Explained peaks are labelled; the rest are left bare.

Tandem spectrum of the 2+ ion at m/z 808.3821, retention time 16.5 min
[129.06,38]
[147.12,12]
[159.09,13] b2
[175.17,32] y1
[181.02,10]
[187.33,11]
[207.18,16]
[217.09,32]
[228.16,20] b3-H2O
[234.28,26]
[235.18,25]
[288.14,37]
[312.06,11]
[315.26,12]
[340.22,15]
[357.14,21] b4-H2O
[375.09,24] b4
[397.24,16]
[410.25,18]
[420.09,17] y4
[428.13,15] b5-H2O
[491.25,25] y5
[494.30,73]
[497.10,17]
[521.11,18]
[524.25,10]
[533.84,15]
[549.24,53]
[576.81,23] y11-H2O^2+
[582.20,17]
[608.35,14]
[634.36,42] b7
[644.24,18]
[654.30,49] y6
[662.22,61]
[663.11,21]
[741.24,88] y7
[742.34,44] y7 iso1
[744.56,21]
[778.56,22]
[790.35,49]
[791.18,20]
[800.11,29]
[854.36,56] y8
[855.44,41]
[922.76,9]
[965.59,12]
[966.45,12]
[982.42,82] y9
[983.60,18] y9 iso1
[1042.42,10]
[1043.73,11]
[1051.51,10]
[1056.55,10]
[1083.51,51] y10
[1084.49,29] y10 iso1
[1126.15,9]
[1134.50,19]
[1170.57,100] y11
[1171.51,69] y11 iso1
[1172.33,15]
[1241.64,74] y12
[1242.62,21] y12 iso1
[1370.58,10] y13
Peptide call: ASSEASTQLSYASTGR (99%)
Chemical formula: C65H106N20O28
Theoretical neutral mass: 1614.7485 Da
Precursor mass error: +0.7 ppm
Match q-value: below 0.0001
Precursor neutral mass: 1614.750 Da
Order not shown by the fragments: A1-S2, S13-G15

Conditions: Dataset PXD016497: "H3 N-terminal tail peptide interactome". organism=Xenopus laevis. Sample conditions: material: egg extract; extract: biotinylated H3.3 N-terminal tail peptide pull-down, streptavidin beads. enzyme=trypsin. Setup: Orbitrap Fusion, HCD. MS2 resolution: low (0.5 m/z tolerance).